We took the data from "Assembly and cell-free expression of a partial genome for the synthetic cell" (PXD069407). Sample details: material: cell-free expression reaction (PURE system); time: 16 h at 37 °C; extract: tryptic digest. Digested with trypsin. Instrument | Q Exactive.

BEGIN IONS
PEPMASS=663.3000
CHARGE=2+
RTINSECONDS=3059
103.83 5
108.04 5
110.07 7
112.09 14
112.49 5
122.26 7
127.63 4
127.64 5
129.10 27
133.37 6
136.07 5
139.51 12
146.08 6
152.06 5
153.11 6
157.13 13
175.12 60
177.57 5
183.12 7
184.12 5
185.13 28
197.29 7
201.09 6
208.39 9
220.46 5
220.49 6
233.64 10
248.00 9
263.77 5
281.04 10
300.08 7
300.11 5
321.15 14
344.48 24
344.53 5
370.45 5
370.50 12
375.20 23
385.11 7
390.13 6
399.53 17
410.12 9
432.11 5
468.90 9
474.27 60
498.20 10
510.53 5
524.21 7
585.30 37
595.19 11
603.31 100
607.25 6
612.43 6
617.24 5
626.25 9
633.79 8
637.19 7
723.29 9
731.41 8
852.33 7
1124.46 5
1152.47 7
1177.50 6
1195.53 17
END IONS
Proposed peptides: {"IAELDKEVAER with an iron(III) ion in place of three protons (+52.911 Da); the site is not settled": "90%"}
Source protein: 1-acyl-sn-glycerol-3-phosphate acyltransferase (plsC, P26647) | Position in protein: 229-239 | Precursor neutral mass: 1324.585 Da
Fragment matches:
m/z 112.09: immonium R-NH3
m/z 157.13: a2
m/z 175.12: y1
m/z 185.13: b2
m/z 201.09: AE internal
m/z 375.20: y3
m/z 410.12: LD(fe)K internal
m/z 474.27: y4
m/z 498.20: y8-NH3²⁺
m/z 585.30: y5-H2O
m/z 595.19: b5
m/z 603.31: y5
m/z 723.29: b6
m/z 731.41: y6
m/z 852.33: b7
m/z 1124.46: y9-NH3